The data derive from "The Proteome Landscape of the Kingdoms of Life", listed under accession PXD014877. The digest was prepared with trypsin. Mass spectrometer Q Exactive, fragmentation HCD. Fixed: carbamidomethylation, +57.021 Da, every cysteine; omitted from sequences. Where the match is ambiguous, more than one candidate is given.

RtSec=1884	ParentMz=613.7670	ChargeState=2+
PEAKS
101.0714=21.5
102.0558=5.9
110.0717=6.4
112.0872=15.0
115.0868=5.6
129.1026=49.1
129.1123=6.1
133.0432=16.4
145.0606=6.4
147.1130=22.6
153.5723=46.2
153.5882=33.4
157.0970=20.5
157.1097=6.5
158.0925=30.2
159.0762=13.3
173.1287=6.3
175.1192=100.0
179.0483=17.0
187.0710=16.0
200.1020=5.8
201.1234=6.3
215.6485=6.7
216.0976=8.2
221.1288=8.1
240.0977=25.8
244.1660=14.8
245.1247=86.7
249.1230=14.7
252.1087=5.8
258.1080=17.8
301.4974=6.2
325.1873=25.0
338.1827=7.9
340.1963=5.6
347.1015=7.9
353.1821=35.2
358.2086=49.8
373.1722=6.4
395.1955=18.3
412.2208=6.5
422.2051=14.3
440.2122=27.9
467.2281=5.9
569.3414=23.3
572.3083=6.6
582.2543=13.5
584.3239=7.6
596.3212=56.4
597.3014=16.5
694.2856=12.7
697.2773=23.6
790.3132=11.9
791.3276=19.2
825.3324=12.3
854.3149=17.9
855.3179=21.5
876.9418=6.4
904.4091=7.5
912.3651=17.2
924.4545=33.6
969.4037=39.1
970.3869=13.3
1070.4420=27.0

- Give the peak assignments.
  175.1192  y1
338.1827  y2
467.2281  y3
582.2543  y4
697.2773  y5
825.3324  y6
912.3651  y7
969.4037  y8
1070.4420  y9
157.0970  b2
157.1097  y1-H2O
158.0925  y1-NH3
129.1026  a2
101.0714  immonium Q
102.0558  immonium E
112.0872  immonium R-NH3
129.1123  immonium R

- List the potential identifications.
  - GVTGSQDDEYR	high, 99%

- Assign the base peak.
  The annotation at m/z 175.1192 is y1, which stands for the last residue (R), charge 1+.